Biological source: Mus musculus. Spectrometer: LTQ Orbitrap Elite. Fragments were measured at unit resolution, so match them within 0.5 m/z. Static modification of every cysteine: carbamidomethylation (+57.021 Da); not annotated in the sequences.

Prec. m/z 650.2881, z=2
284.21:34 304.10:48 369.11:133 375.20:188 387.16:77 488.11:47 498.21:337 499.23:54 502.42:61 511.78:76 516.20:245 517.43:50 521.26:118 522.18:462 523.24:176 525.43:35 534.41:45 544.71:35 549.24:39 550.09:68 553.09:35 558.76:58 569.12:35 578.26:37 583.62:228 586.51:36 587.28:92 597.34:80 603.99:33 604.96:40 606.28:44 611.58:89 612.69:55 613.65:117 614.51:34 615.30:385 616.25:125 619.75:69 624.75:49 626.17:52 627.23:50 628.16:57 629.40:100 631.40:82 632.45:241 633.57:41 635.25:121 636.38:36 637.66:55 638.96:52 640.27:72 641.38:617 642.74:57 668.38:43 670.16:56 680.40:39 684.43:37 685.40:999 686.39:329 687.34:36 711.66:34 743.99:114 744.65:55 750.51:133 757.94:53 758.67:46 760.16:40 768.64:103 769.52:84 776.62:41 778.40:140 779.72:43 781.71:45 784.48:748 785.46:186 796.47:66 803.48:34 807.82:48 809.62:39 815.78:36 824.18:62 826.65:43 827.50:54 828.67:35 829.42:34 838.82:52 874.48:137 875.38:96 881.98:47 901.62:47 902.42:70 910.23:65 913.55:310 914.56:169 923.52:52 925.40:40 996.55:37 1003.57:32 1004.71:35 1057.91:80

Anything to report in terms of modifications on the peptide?
Yes. Present: ammonia loss on the N-terminus.

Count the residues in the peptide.
10 residues.

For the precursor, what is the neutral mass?
Applying (m/z − 1.00728) × 2 yields 1298.562 Da.

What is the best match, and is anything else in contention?
1. [Ammonia-loss]-CDKEVYFAER | confident

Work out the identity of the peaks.
m/z 369.11: b3-H2O
m/z 375.20: y3
m/z 387.16: b3
m/z 498.21: b4-H2O
m/z 516.20: b4
m/z 521.26: y8++
m/z 522.18: y4
m/z 523.24: y4 isotope
m/z 587.28: a5
m/z 597.34: b5-H2O
m/z 615.30: b5
m/z 616.25: b5 isotope
m/z 641.38: p-H2O++
m/z 668.38: y5-NH3
m/z 685.40: y5
m/z 686.39: y5 isotope
m/z 778.40: b6
m/z 784.48: y6
m/z 785.46: y6 isotope
m/z 913.55: y7
m/z 914.56: y7 isotope
m/z 925.40: b7
m/z 996.55: b8

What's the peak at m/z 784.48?
The signal at m/z 784.48 corresponds to y6, namely the last 6 residues (VYFAER), charge 1+.

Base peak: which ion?
The ion y5 accounts for m/z 685.40: the last 5 residues (YFAER), charge 1+.

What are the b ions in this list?
b3, b4, b5, b6, b7 and b8.